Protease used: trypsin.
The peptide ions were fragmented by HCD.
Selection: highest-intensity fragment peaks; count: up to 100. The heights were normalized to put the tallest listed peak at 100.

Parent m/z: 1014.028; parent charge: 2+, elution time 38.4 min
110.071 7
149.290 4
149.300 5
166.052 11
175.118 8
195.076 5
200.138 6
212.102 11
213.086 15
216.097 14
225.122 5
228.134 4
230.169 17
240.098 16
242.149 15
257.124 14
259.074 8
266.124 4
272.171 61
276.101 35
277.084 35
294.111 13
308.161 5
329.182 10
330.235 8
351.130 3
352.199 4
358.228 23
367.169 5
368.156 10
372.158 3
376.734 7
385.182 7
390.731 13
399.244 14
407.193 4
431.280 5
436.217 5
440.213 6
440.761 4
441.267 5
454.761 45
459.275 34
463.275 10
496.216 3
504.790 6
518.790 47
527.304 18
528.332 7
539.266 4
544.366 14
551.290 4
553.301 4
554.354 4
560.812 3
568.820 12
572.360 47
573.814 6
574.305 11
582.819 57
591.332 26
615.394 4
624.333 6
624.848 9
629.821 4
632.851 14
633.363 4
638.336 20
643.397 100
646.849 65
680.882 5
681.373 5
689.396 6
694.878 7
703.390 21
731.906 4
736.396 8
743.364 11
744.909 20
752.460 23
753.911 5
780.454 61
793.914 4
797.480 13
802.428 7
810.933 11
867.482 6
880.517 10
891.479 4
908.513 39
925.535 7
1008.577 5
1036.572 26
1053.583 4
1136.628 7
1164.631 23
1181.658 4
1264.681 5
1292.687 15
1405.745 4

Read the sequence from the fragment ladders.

Neutral precursor mass: 2026.041 Da, from m/z 1014.028 at charge 2+.

Start at 19.018 (water plus a proton) and follow the y series from the C-terminus:
y1 166.052: +147.034 = M(+15.99)
y2 294.111: +128.059 = Q
y3 407.193: +113.082 = L/I
From the end of the y ladder to the whole peptide (MH+): 1619.86 = residues left unassigned

Beginning at a proton (1.007), read the b ions from the N-terminus:
b1 358.228: +357.221 = Q with the terminal +229.16
b2 459.275: +101.047 = T
b3 572.360: +113.085 = L/I
b4 643.397: +71.037 = A
b5 780.454: +137.057 = H
b6 908.513: +128.059 = Q
b7 1036.572: +128.059 = Q
b8 1164.631: +128.059 = Q
b9 1292.687: +128.056 = Q

Between the cleavages of b 1292.687 and y 407.193, by the precursor mass: 328.18 = residues left unassigned

So far the sequence reads (tmt)-QTLAHQQQQ<328.18>LQM(ox), with masses in place of the unread parts. Each L may be isoleucine.

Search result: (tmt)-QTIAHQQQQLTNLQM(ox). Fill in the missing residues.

328.18 = LTN (calculated 328.175)
Whole peptide: calculated 2026.047 Da, measured 2026.041.

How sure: secure
What each peak is: imm H 110.071; y1 166.052; internal-NL-CO 200.138; internal-TN 216.097; internal-NL 228.134; whole tag 230.169; internal-QL 242.149; internal-QQ 257.124; internal-HQ 266.124; y2-H2O 276.101; y2-NH3 277.084; y2 294.111; internal-LTN 329.182; a1 330.235; b1 358.228; internal-QQQ 385.182; y3 407.193; a2 431.280; b2-H2O 441.267; b2 459.275; b7^2+ 518.790; a3 544.366; b3-H2O 554.354; b3 572.360; b8-H2O^2+ 573.814; b8-NH3^2+ 574.305; b8^2+ 582.819; b9-NH3^2+ 638.336; b4 643.397; b9^2+ 646.849; b10-NH3^2+ 694.878; b10^2+ 703.390; b11-H2O^2+ 744.909; a5 752.460; b11^2+ 753.911; b5 780.454; b12-NH3^2+ 802.428; b12^2+ 810.933; b13^2+ 867.482; a6 880.517; b6-NH3 891.479; b6 908.513; a7 1008.577; b7 1036.572; a8 1136.628; b8 1164.631; b9 1292.687